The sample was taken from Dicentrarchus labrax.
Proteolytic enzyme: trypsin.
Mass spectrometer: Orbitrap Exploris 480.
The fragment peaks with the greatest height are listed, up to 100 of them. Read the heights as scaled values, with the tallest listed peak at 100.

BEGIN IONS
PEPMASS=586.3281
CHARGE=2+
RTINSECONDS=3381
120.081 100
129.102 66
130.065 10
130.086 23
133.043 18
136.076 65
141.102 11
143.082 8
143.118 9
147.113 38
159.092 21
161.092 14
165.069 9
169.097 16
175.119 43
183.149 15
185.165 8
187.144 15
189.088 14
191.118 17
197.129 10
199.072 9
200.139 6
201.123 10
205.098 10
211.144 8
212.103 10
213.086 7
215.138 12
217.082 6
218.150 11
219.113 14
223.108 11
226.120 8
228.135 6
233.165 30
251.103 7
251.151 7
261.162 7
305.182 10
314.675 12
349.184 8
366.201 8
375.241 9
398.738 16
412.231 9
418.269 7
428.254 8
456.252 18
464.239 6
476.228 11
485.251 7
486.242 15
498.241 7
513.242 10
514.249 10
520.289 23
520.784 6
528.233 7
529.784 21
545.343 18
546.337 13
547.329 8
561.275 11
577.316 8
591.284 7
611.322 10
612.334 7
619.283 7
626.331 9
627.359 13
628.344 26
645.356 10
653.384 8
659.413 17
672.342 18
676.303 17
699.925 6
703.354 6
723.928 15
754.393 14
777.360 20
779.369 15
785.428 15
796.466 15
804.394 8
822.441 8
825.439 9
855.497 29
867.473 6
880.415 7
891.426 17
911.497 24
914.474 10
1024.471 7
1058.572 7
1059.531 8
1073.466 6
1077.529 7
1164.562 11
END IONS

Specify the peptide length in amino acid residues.
Number of residues: 10.

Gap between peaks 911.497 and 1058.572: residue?
The spacing of 147.075 matches phenylalanine (F), whose residue mass is 147.068.

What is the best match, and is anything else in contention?
LFDHLQLSAK
Estimated confidence: 0.99
Competing matches: none

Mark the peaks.
imm(F) = 120.081, y1-H2O = 129.102, y1 = 147.113, a2 = 233.165, y8 = 911.497, y1-NH3 = 130.086, y9^2 = 529.784, y8^2 = 456.252, y6 = 659.413, y7^2 = 398.738, y7 = 796.466, b6 = 754.393, y2 = 218.150, y3 = 305.182, y2-NH3 = 201.123, b4 = 513.242, b5 = 626.331, parent-H2O^2 = 577.316, y4 = 418.269, a4 = 485.251, b2 = 261.162, y9 = 1058.572, b7 = 867.473, y9-H2O^2 = 520.784, y2-H2O = 200.139

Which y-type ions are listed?
y1, y2, y3, y4, y6, y7, y8 and y9.

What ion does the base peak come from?
You are looking at imm(F) at m/z 120.081, which corresponds to the immonium ion of phenylalanine.

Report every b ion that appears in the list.
b2, b4, b5, b6 and b7.

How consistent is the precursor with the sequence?
Taking 586.3271 as the calculated m/z, the error equals +1.7 ppm.